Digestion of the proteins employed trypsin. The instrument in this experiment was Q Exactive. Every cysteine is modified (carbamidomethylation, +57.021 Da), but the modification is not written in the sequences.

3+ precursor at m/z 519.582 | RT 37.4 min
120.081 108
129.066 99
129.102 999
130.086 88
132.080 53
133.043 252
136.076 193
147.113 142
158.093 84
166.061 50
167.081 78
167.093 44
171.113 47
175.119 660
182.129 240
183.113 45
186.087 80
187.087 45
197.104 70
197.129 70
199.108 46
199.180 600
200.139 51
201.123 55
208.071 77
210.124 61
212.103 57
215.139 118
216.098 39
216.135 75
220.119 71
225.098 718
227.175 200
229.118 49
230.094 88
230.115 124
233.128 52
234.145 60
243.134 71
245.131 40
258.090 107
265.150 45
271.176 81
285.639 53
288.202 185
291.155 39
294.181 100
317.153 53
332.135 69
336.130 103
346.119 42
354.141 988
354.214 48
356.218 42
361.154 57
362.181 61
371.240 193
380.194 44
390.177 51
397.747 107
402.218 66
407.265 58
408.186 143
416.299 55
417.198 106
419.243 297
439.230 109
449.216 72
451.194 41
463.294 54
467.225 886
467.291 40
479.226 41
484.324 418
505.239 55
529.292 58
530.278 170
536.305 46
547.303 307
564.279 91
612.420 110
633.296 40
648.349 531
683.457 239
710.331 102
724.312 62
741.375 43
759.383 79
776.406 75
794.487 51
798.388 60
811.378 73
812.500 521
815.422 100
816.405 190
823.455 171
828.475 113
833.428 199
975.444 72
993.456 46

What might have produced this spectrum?
SHELPCGQTQMIR
Certainty: very high

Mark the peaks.
imm C(cam) 133.043, y1-17 158.093, y1 175.119, internal GQ 186.087, a2 197.104, y3^2 210.124, internal QT-18 212.103, internal EL-28 215.139, b2 225.098, internal PC-28 230.094, internal QT 230.115, internal EL 243.134, internal MI 245.131, internal PC 258.090, y2-17 271.176, y2 288.202, b3-18 336.130, internal CGQ 346.119, b3 354.141, internal TQM 361.154, y6-17^2 380.194, y3-17 402.218, y3 419.243, a4 439.230, b4-18 449.216, b4 467.225, y4-18 529.292, y4-17 530.278, y4 547.303, b5 564.279, y5 648.349, b6 724.312, y6-17 759.383, y6 776.406, y7-18 815.422, y7-17 816.405, y7 833.428, y8-18 975.444, y8 993.456